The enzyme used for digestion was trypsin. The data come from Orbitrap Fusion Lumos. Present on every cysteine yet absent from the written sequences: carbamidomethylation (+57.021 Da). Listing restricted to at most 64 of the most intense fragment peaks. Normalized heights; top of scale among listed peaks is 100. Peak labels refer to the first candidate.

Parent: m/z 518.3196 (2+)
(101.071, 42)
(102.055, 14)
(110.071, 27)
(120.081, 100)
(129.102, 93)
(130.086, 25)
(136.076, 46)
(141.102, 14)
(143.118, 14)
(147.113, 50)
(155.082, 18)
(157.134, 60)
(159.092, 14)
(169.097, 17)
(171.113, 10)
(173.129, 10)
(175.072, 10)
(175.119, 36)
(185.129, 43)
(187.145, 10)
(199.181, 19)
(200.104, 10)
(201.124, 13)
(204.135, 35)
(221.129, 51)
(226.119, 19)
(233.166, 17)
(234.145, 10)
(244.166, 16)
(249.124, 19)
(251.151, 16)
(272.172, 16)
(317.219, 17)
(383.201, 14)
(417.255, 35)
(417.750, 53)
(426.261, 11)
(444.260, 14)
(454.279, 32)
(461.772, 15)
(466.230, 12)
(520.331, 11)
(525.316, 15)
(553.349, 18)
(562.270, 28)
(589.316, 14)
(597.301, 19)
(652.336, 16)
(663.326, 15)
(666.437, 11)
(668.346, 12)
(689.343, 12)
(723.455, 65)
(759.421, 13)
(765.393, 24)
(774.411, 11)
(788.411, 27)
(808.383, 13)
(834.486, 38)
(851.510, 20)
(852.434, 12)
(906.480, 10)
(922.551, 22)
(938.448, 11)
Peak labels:
immonium Q 101.071
immonium H 110.071
y1-H2O 129.102
y1-NH3 130.086
y1 147.113
a2 157.134
b2 185.129
y2 204.135
y3 317.219
y8-NH3²⁺ 417.750
y8²⁺ 426.261
y4 454.279
y9²⁺ 461.772
y5 553.349
y6 666.437
y7 723.455
y8-NH3 834.486
y8 851.510
y9 922.551
Likeliest peptide: LAQGLVHLGK
Estimated probability: 0.99
PTMs: none | Chemical formula: C47H82N14O12 | Calculated monoisotopic mass: 1034.6237 Da | Backbone bonds with an ion: 9 of 9 | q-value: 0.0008 | Neutral mass: 1034.625 Da